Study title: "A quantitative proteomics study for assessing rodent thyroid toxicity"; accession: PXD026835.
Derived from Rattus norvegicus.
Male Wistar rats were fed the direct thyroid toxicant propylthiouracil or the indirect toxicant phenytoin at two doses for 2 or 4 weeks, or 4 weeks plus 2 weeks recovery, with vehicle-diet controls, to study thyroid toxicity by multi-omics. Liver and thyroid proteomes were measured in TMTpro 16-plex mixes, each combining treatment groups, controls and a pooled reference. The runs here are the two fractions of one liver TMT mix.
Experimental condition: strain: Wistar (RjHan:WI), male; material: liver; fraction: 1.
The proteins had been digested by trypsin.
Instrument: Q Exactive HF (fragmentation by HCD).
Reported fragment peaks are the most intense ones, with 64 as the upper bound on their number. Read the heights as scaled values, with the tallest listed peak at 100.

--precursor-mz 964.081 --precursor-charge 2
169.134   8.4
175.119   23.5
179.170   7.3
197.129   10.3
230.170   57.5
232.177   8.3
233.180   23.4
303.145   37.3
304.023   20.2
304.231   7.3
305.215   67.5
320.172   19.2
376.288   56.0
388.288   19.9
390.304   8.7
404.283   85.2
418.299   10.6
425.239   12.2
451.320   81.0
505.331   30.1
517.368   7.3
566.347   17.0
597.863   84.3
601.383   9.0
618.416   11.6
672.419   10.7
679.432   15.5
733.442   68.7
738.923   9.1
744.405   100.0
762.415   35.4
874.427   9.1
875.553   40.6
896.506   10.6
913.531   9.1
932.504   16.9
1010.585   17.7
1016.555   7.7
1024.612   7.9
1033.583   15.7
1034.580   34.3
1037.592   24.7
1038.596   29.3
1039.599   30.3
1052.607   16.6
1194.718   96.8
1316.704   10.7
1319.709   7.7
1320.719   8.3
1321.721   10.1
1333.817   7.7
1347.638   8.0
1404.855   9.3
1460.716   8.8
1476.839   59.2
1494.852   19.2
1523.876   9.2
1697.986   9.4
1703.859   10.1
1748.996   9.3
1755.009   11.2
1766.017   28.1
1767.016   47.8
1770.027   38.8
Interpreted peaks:
451.32,y1 +K[TMTpro]
566.35,y2 +D
679.43,y3 +I
875.55,y5 +PV
1194.72,y7 +YR
597.86,y7(2+)
1523.88,y10 +TLD
404.28,b1 +[TMTpro]-V
505.33,b2 +T
618.42,b3 +L
733.44,b4 +D
896.51,b5 +Y
1052.61,b6 +R
1476.84,b10
738.92,b10(2+)
376.29,a1
1024.61,a6
169.13,internal PV-CO
197.13,internal PV
320.17,internal YR
425.24,internal PVID
305.22,cleaved tag
Leading candidate: [TMTpro]-VTLDYRPVIDK[TMTpro] [confident]
Modified residues: a TMTpro tag on the N-terminus and a TMTpro tag on K11; Molecular formula: C76[13C]14H149N17[15N]4O24; Bond coverage: 9 of 10; Protein: Succinate dehydrogenase [ubiquinone] flavoprotein subunit, mitochondrial (Sdha, Q920L2); Protein positions: 629-639; Organism: Rattus norvegicus; Neutral mass: 1926.147 Da; Stretches of unproven order: P7-V8